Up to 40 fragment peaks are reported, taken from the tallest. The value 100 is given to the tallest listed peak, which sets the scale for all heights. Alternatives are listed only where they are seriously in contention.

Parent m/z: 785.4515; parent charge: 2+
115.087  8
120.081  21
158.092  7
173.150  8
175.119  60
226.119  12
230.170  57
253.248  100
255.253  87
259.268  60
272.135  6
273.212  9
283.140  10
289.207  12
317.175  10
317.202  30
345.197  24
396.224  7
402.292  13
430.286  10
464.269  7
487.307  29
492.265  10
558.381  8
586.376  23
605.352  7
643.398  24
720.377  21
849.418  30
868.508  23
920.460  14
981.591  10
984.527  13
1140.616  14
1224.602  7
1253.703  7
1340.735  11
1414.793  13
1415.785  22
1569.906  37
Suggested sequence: [TMT6plex]-SIGVGPQLIWDR
Confidence in the match: very high, 99%
Mods: a TMT 6/10/11-plex tag on the N-terminus | Error: +0.4 ppm | Explained intensity: 41% | Cleavages seen: 8 of 11 | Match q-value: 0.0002 | Source protein: Citrate synthase (KIW84_013593, A0A9D5GYC5) | Position in protein: 436-447 | Protein's organism: Pisum sativum
Peak identities: y1 175.119; tag ion 230.170; b1 317.202; b3 487.307; b5 643.398; b7 868.508; b4 586.376; y10 1140.616; y8 984.527; a2 402.292; a1 289.207; b2 430.286; b8 981.591; GPQ internal 283.140; a4 558.381; GPQL internal 396.224; y1-NH3 158.092; y11 1253.703; y2-H2O 272.135
Likely interfering peptide: [TMT6plex]-DFLEDAFNVNR/2 at m/z 784.90, with b2 492.265; b3 605.352; y6 720.377; b5 849.418; b6 920.460; y10 1224.602

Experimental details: The analysed material came from Lathyrus oleraceus subsp. oleraceus. The protease used was trypsin. What were the spectra measured on? Q Exactive.